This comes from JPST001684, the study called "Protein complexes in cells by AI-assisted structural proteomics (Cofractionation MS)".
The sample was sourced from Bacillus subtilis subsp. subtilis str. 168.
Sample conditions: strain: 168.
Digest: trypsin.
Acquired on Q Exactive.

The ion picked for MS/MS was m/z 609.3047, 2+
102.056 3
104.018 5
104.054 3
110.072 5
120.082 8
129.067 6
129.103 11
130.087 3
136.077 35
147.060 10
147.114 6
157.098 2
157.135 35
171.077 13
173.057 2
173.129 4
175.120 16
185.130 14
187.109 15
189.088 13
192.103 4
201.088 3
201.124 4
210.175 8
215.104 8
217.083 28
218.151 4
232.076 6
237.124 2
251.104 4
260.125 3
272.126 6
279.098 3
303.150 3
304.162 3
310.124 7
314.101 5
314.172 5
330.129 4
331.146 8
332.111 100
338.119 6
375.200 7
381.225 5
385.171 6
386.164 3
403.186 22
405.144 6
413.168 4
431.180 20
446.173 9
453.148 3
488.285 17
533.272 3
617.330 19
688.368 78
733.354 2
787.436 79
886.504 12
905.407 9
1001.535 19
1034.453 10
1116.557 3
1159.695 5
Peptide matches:
* TDDVVAEIAER (99%)
PTMs: none; Chemical formula: C50H84N14O21; Bond coverage: 10 of 10; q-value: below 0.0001; Protein match: (R,R)-butanediol dehydrogenase (bdhA, O34788); Residues: 222-232; Protein's organism: Bacillus subtilis; Neutral mass: 1216.595 Da
Annotation:
m/z 332.111: b(3)
m/z 787.436: y(7)
m/z 688.368: y(6)
m/z 157.135: int IA-CO
m/z 217.083: b(2)
m/z 403.186: a(4)
m/z 431.180: b(4)
m/z 1001.535: y(9)
m/z 617.330: y(5)
m/z 488.285: y(4)
m/z 175.120: y(1)
m/z 187.109: int DV-CO
m/z 185.130: int IA
m/z 189.088: a(2)
m/z 886.504: y(8)
m/z 215.104: int DV
m/z 375.200: y(3)
m/z 314.101: b(3)-H2O
m/z 314.172: int DVV
m/z 330.129: int DDV
m/z 413.168: b(4)-H2O
m/z 1116.557: y(10)
m/z 201.088: int AE
m/z 304.162: y(2)
m/z 102.056: E immonium